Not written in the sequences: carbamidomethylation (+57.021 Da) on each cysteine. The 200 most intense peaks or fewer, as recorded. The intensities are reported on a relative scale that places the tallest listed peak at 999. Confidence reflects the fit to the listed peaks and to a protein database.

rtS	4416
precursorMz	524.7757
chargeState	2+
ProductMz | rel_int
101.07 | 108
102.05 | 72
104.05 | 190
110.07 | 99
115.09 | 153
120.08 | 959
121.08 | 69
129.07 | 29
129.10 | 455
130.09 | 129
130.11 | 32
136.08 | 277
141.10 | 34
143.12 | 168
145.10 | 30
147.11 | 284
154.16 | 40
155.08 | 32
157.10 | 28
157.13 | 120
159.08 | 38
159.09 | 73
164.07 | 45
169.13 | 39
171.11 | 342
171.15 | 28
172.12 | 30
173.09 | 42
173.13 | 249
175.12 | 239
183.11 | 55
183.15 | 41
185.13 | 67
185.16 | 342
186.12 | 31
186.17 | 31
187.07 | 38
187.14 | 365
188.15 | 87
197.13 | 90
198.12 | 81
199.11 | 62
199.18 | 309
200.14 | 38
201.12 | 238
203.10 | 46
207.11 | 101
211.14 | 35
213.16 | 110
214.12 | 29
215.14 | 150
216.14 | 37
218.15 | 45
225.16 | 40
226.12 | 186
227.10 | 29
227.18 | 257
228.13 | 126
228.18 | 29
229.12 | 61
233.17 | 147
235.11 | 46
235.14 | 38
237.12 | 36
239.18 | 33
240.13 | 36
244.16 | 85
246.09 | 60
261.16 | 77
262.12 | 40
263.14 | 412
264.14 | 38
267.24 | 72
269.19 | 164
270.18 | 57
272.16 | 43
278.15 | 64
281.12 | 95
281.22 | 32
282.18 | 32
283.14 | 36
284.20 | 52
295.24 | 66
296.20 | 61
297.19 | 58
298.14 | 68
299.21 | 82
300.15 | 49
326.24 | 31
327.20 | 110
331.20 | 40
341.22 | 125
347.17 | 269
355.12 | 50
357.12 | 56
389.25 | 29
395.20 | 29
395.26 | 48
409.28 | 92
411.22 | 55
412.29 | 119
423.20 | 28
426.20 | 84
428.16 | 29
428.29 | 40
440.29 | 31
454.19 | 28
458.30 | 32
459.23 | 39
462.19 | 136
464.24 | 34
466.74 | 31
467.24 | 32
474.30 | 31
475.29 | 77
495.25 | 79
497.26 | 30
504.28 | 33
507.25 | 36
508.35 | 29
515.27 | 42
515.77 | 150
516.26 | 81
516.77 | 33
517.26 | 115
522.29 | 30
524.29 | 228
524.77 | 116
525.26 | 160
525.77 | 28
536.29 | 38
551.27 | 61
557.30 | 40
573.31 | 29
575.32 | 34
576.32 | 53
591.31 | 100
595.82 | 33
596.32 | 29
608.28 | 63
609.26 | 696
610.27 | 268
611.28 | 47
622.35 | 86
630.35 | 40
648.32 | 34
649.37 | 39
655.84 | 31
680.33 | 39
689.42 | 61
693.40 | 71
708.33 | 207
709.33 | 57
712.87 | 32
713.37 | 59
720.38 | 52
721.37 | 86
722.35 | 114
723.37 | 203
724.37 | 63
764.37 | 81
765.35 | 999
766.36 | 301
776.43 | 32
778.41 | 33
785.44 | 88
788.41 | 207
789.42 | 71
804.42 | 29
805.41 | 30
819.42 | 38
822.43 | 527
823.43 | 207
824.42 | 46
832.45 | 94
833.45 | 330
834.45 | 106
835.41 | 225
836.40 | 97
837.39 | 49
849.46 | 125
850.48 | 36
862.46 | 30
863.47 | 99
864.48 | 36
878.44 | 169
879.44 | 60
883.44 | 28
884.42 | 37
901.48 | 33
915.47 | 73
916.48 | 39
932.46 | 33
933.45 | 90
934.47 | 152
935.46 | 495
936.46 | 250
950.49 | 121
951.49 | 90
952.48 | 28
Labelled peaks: 765.35 is y7+; 120.08 is immonium F; 609.26 is y5+; 935.46 is y9+; 171.11 is b2+; 766.36 is y7+ isotope; 347.17 is y3+; 936.46 is y9+ isotope; 175.12 is y1+; 708.33 is y6+; 878.44 is y8+; 143.12 is a2+; 515.77 is prec-H2O++; 462.19 is y4+; 228.13 is int(GLG); 341.22 is b4+; 412.29 is a5+; 524.77 is prec++; 327.20 is int(GLGV); 121.08 is immonium F isotope; 879.44 is y8+ isotope; 270.18 is int(LGV); 709.33 is y6+ isotope; 284.20 is b3+; 459.23 is y9-H2O++; 440.29 is b5+; 172.12 is b2+ isotope
Peptide: LGLGVFN(+0.98)GDR (0.99)
Intensity explained: 30%
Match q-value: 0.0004
From protein: Glutaminase (glsA, A0A412XUB3)
Protein's organism: Bacteroides intestinalis
Measured neutral mass: 1047.537 Da

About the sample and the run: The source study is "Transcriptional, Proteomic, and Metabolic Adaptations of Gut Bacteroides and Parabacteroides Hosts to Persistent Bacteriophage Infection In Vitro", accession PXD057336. Digestion of the proteins employed trypsin. Spectra were acquired by HCD fragmentation; the instrument was Orbitrap Exploris 480.